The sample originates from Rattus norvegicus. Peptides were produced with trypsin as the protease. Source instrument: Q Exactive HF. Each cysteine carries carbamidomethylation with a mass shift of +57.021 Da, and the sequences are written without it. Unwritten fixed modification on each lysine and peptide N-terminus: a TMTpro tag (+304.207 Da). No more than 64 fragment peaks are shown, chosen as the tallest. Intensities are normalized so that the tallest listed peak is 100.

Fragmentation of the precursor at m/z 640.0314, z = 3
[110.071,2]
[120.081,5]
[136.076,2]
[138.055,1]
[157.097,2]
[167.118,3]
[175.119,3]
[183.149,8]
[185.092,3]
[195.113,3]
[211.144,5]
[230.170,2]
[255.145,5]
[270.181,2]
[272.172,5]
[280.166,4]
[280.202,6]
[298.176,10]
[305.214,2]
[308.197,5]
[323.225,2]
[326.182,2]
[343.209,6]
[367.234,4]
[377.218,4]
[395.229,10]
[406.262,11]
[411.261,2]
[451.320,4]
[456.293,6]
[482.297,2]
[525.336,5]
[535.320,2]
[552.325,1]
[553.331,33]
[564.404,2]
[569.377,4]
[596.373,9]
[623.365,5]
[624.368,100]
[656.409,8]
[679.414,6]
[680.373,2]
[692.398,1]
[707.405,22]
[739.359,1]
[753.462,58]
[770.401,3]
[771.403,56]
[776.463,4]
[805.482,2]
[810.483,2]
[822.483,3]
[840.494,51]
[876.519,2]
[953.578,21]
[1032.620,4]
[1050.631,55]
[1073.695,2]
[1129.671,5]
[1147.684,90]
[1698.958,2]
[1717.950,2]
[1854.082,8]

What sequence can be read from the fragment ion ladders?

Taking the precursor at m/z 640.0314 with its charge of 3+, we get a neutral mass of 1917.072 Da.

y series, reading in from the C-terminus, initial value water plus a proton (19.018):
y1 175.119: +156.101 = R
y2 272.172: +97.053 = P
y3 343.209: +71.037 = A
y4 456.293: +113.084 = L/I
y5 569.377: +113.084 = L/I
y6 656.409: +87.032 = S
y7 753.462: +97.053 = P
y8 840.494: +87.032 = S
y9 953.578: +113.084 = L/I
y10 1050.631: +97.053 = P
y11 1147.684: +97.053 = P
Subtract the last y ion from the whole peptide (MH+): 770.40 = a gap (residues unknown)

The b ions, taken from the N-terminus, build up from a proton (1.007):
b1 406.262: +405.255 = T with the terminal +304.21
b2 553.331: +147.069 = F
b3 624.368: +71.037 = A
b4 771.403: +147.035 = M(+15.99)

Calculated mass 1917.072 Da; matched peptide TFAM(ox)PPLSPSLIAPR. The mass differences alone cannot distinguish L from I.

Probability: 0.99
Annotated peaks:
624.368 → b3
1147.684 → y11
753.462 → y7
771.403 → b4
1050.631 → y10
840.494 → y8
553.331 → b2
707.405 → b4-64
953.578 → y9
406.262 → b1
395.229 → int(PPLS)
298.176 → int(PLS)
596.373 → a3
183.149 → int(PL-28)
656.409 → y6
343.209 → y3
456.293 → y4
255.145 → y2-17
1129.671 → y11-18
120.081 → immonium F
308.197 → int(PPL)
211.144 → int(PL)
525.336 → a2
272.172 → y2
280.166 → int(PLS-18)
569.377 → y5
1032.620 → y10-18
822.483 → y8-18
167.118 → int(PP-28)
195.113 → int(PP)
185.092 → int(SP)
175.119 → y1
305.214 → tag ion
535.320 → b2-18
326.182 → y3-17
157.097 → int(SP-28)
411.261 → int(PSLI)
482.297 → int(PSLIA)